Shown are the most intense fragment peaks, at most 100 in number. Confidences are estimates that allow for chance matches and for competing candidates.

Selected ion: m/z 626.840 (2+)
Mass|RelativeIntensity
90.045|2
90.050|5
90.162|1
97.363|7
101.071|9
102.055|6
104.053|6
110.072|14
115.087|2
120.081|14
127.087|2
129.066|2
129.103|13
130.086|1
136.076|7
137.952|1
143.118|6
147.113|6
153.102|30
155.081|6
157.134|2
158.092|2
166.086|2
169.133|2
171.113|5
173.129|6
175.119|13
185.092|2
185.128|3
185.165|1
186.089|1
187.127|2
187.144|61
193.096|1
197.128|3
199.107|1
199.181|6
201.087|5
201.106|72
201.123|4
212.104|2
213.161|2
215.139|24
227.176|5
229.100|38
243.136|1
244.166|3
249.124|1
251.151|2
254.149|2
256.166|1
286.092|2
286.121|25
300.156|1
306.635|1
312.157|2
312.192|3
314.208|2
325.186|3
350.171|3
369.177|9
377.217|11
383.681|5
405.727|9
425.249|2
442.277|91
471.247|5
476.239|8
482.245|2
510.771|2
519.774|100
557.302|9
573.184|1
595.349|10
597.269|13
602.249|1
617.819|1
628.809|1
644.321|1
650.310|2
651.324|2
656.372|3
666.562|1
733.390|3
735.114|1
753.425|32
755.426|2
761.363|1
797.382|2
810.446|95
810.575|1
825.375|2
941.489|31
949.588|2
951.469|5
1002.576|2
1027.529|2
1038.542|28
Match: TLPMGPVDPAVR - 99%
Modifications: none
Calculated mass: 1251.6645 Da
Explained intensity: 74%
Protein match: Peptidase M24 (Pden_2193, A1B441)
Organism: Paracoccus denitrificans
Precursor neutral mass: 1251.665 Da
Interpreted peaks:
M immonium: 104.05
internal GP-CO: 127.09
internal AV-CO: 143.12
internal GP: 155.08
y(1)-NH3: 158.09
internal AV: 171.11
y(1): 175.12
a(2): 187.14
b(2)-H2O: 197.13
internal PM-CO: 201.11
b(2): 215.14
internal PM: 229.10
internal GPV: 254.15
internal PMG: 286.12
internal PVD: 312.16
b(3): 312.19
internal GPVD: 369.18
y(7) 2+: 377.22
y(8) 2+: 405.73
y(4)-NH3: 425.25
y(4): 442.28
y(9) 2+: 471.25
b(5)-H2O: 482.25
y(10)-H2O 2+: 510.77
y(10) 2+: 519.77
y(5): 557.30
internal PMGPVD: 597.27
y(6): 656.37
y(7): 753.43
y(8): 810.45
y(9): 941.49
y(10): 1038.54

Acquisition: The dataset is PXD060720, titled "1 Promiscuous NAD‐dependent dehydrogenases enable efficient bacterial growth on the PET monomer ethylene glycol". The sample analysed here came from Paracoccus denitrificans SD1. Sample conditions: material: cells. Protease used: trypsin. MS instrument: Orbitrap Exploris 480 | fragmentation: HCD.